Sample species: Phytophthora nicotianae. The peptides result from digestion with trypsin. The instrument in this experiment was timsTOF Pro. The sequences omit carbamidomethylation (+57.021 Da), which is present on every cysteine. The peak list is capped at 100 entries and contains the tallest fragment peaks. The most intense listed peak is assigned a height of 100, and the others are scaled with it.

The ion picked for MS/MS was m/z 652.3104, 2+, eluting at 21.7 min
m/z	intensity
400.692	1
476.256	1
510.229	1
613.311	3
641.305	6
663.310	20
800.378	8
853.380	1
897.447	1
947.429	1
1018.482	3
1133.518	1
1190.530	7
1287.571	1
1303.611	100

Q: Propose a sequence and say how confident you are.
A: LGDAFHPDFER
Conf.: 0.99
Lower-ranked matches: -

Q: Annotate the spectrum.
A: 663.310 is y5; 800.378 is y6; 400.692 is y6 2+; 947.429 is y7; 1018.482 is y8; 1133.518 is y9; 1190.530 is y10; 641.305 is b6; 853.380 is b8; 613.311 is a6; 1303.611 is p

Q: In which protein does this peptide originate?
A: EF-hand domain-containing protein (AM587_10015771, A0A0W8DWC5), residues 86 to 96; the same sequence is also encoded elsewhere (other genes: 2).

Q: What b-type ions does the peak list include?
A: b6 and b8.